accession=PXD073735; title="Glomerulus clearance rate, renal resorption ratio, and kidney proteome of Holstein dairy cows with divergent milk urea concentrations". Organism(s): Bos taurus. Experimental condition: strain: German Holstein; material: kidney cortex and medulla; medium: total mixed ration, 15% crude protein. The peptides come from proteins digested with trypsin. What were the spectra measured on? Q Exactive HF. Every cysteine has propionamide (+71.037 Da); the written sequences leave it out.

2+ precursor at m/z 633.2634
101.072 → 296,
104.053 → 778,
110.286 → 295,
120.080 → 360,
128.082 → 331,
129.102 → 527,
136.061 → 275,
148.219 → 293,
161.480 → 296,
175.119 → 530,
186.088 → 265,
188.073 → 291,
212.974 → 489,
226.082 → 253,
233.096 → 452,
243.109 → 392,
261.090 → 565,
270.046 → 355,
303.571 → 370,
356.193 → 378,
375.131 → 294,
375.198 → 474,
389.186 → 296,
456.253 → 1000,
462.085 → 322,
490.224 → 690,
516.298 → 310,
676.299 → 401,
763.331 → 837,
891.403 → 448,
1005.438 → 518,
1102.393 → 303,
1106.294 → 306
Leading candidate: MENQSWDAER (confidence 0.99)
Mods: none | Calculated mass: 1264.5142 Da | Error: -1.6 ppm | Intensity explained: 48% | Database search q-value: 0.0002 | Protein's organism: Bos taurus | Precursor neutral mass: 1264.512 Da
Annotated peaks:
101.07 → immonium Q
104.05 → immonium M
175.12 → y1
233.10 → a2
243.11 → internal-NQ
261.09 → b2
375.13 → b3
375.20 → y3
490.22 → y4
676.30 → y5
763.33 → y6
891.40 → y7
1005.44 → y8